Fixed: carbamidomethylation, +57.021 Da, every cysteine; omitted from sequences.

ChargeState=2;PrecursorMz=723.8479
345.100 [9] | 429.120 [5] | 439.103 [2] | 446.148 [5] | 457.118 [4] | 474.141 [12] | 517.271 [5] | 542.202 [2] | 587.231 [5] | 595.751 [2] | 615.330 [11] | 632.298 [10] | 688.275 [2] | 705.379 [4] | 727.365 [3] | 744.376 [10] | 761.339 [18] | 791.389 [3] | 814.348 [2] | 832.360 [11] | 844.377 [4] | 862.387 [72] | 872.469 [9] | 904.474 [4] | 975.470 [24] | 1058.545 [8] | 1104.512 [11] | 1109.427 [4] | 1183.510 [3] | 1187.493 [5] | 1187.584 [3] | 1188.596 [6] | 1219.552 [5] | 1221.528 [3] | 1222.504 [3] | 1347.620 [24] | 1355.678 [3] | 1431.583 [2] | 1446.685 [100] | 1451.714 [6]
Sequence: VCEWKEPEELK (99%)
Modifications: only the fixed ones
Elemental formula: C64H99N15O21S
Precursor error: -3.3 ppm
Bonds covered: 7 of 10
Measured neutral mass: 1445.681 Da
Stretches of unproven order: P7-E9, L10-K11
Ion assignments: {"y(5)": 615.33, "y(6)": 744.38, "b(6)-H2O": 814.35, "b(6)": 832.36, "y(7)": 872.47, "y(8)": 1058.55, "b(9)": 1187.49, "y(9)": 1187.58, "y(10)": 1347.62, "prec": 1446.69}

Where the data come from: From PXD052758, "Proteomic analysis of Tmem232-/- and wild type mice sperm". This sample is of Mus musculus origin. Recorded for this sample: material: sperm from caudal epididymis; time: 8 weeks old; multiplexed genotypes: Tmem232 knockout and wild type. The proteins underwent trypsin digestion. Instrument: timsTOF Pro. Where isotope peaks gave a fragment's charge, it was converted to its singly charged m/z.